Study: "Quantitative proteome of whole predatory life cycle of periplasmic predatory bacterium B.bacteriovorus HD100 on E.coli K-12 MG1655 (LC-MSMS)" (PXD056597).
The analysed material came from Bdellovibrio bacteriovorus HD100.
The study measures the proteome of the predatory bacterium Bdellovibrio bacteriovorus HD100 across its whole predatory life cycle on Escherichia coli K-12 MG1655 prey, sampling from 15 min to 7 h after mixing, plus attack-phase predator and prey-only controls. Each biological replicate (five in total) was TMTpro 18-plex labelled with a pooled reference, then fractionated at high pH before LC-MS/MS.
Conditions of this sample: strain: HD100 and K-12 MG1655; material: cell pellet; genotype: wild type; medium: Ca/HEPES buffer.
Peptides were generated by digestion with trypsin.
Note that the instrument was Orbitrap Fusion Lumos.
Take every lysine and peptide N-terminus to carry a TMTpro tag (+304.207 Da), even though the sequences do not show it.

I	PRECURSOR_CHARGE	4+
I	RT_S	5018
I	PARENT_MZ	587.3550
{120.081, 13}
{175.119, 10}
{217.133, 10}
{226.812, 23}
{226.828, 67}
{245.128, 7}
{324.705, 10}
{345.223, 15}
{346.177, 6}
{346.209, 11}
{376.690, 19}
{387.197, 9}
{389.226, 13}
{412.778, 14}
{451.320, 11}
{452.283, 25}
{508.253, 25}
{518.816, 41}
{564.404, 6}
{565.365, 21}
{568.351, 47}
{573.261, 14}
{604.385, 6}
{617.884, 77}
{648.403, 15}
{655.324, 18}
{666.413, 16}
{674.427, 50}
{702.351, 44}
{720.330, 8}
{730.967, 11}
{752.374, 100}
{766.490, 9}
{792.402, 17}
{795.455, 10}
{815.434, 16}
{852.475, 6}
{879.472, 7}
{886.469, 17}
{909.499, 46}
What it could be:
1) SKPDVVLLALGANDGLR, firm
Modifications: only the fixed ones
Elemental formula: C92[13C]14H182N24[15N]4O30
Precursor error: -0.8 ppm
Matched intensity: 39%
Bond coverage: 10 of 16
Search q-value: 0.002
Measured neutral mass: 2345.391 Da
Order not fixed by the main ion series: S1-K2, P3-D4, G11-D14, G15-L16
Matched peaks:
- y1, 175.119
- y3, 345.223
- b2 2+, 412.778
- b4 2+, 518.816
- b5 2+, 568.351
- b6 2+, 617.884
- b7 2+, 674.427
- y7, 702.351
- b8 2+, 730.967
- b9 2+, 766.490
- y8, 815.434
- y9, 886.469
Likely interfering peptide: FLTEGGVPFTMTR (3+, m/z 587.32): y4 508.253, b2 565.365, y5 655.324, b3 666.413, y6 752.374, b4 795.455, b5 852.475, b6 909.499